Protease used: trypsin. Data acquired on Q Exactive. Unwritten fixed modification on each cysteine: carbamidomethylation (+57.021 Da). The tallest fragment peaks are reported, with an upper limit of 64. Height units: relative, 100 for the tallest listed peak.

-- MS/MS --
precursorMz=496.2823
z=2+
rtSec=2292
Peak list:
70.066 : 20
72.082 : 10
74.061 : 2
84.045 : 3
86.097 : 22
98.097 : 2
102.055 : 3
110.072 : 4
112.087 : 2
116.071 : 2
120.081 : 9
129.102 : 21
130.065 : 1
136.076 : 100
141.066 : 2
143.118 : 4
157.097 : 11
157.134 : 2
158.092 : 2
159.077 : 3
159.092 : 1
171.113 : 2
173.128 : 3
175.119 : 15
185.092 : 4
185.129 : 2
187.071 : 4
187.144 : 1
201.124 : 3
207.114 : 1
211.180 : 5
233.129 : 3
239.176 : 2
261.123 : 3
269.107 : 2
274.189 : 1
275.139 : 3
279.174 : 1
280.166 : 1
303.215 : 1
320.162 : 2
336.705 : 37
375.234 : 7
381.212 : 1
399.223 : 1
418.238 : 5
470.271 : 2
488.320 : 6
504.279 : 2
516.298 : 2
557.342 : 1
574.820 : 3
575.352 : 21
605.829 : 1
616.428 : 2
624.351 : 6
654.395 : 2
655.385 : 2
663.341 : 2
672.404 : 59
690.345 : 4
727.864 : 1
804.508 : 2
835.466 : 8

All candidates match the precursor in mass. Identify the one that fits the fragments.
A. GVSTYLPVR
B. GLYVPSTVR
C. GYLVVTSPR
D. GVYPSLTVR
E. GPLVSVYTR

(D)

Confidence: 0.99
Fragment assignments: 175.12 = y1 +R; 274.19 = y2 +V; 375.23 = y3 +T; 488.32 = y4 +L; 575.35 = y5 +S; 672.40 = y6 +P; 336.71 = y6++; 835.47 = y7 +Y; 418.24 = y7++; 157.10 = b2 +GV; 320.16 = b3 +Y; 158.09 = y1-NH3; 557.34 = y5-H2O; 279.17 = y5-H2O++; 654.40 = y6-H2O; 655.39 = y6-NH3; 129.10 = a2; 173.13 = internal SL-CO; 185.09 = internal PS; 201.12 = internal SL; 233.13 = internal YP-CO; 261.12 = internal YP; 399.22 = internal PSLT; 70.07 = imm P; 72.08 = imm V; 74.06 = imm T; 86.10 = imm L/I; 112.09 = imm R-NH3; 136.08 = imm Y